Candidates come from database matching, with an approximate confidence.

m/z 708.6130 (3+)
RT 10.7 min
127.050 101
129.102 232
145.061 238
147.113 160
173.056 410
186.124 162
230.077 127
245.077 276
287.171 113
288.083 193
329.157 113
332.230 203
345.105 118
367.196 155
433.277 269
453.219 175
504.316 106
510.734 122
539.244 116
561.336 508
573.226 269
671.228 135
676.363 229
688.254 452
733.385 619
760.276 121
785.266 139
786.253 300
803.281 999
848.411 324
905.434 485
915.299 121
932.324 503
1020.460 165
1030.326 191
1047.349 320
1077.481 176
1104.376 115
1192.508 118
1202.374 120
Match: [+43.0058]-ERDEDDEDGDGDGDGATGKK
Posterior probability: 0.99
Other possibilities: none in contention
Mods: carbamylation on the N-terminus
Theoretical neutral mass: 2122.8159 Da
Mass error: +0.6 ppm
Share of listed intensity explained: 98%
Bonds covered: 17 of 19
Protein's organism: Homo sapiens
Measured neutral mass: 2122.817 Da
Order not shown by the fragments: D3-E4, G18-K19
Annotation: {"y(1)": 147.113, "y(3)": 332.230, "y(4)": 433.277, "y(5)": 504.316, "y(6)": 561.336, "y(7)": 676.363, "y(8)": 733.385, "y(8)++": 367.196, "y(9)": 848.411, "y(10)": 905.434, "y(10)++": 453.219, "y(11)": 1020.460, "y(11)++": 510.734, "y(12)": 1077.481, "y(12)++": 539.244, "y(13)": 1192.508, "b(1)": 173.056, "b(2)": 329.157, "b(4)": 573.226, "b(5)": 688.254, "b(6)": 803.281, "b(7)": 932.324, "b(8)": 1047.349, "b(9)": 1104.376, "y(1)-H2O": 129.102, "b(5)-NH3": 671.228, "b(6)-H2O": 785.266, "b(6)-NH3": 786.253, "b(7)-NH3": 915.299, "b(8)-NH3": 1030.326, "b(10)-NH3": 1202.374, "a(1)": 145.061, "int GK": 186.124, "int GDG": 230.077, "int DE": 245.077, "int TGK": 287.171, "int DGD": 288.083, "int DGDG": 345.105}

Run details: Biological source: Homo sapiens. Digested with trypsin. MS2 fragmentation method: HCD.